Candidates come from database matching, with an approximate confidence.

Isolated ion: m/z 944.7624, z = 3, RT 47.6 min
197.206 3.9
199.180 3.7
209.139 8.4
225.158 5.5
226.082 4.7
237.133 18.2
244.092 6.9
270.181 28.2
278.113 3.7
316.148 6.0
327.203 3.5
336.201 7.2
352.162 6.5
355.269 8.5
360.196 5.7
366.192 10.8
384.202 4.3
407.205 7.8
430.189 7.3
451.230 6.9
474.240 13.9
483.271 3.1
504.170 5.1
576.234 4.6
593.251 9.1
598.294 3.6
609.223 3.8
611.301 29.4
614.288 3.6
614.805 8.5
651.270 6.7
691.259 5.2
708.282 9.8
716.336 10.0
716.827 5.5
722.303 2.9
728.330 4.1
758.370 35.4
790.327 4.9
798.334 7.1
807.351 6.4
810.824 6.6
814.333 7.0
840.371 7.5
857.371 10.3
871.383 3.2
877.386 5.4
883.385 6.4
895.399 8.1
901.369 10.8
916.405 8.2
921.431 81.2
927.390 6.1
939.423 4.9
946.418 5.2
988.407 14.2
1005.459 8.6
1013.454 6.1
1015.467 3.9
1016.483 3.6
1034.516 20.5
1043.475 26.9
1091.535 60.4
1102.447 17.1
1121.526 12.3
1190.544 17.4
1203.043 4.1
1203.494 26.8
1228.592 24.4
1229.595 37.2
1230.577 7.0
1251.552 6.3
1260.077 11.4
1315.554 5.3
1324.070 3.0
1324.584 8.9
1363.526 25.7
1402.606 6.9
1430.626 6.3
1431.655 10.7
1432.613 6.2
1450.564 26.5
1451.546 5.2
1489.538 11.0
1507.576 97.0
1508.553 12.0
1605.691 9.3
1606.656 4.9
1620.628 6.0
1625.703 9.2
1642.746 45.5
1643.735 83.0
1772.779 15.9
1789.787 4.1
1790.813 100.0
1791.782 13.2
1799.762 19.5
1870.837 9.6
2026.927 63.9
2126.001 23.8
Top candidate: SVENYDVHVFPDSDHGIYFHNANR - firm, 99%
Chemical formula: C126H174N36O40
Mass error: -1.2 ppm
Intensity explained: 36%
Source protein: Probable dipeptidyl-aminopeptidase B (SMACR_05958, A0A8S8ZUQ2)
Taxon: Sordaria macrospora
Fragment annotation:
316.148: b3+
336.201: int(VHV)
352.162: int(DVH)
360.196: y3+
384.202: int(HVF)
430.189: b4+
451.230: int(DVHV)
474.240: y4+
483.271: int(VHVF)
576.234: b5-NH3+
593.251: b5+
609.223: int(PDSDHG)
611.301: y5+
614.805: y10++
691.259: b6-NH3+
708.282: b6+
758.370: y6+
790.327: b7-NH3+
807.351: b7+
871.383: b15++
895.399: y15++
921.431: y7+
927.390: b8-NH3+
1013.454: y17++
1034.516: y8+
1043.475: b9+
1091.535: y9+
1190.544: b10+
1228.592: y10+
1402.606: b12+
1625.703: y14-NH3+
1642.746: y14+
1772.779: y15-NH3+
1789.787: y15+
1870.837: y16-H2O+
Probable second peptide in the scan: VGLIGSC[Carbamidomethyl]TNSSYEDMTR, 2+, precursor 945.42. Ions: b3+ 270.181, y3+ 407.205, y5+ 651.270, y6+ 814.333, y7+ 901.369, y8+ 988.407, y9+ 1102.447, y10+ 1203.494, y11+ 1363.526, y13+ 1507.576

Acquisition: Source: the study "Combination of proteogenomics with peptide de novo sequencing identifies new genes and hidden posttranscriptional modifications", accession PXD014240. This one is from Sordaria macrospora. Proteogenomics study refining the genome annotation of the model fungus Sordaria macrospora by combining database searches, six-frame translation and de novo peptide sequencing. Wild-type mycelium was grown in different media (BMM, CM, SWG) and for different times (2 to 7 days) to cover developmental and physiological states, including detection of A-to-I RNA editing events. Sample conditions: strain: R19027 (wild type); genotype: wild type; genome: PRJNA391581; material: mycelium; time: 7 days; medium: BMM liquid medium; method: trypsin digestion, pH 8. The digest was prepared with trypsin.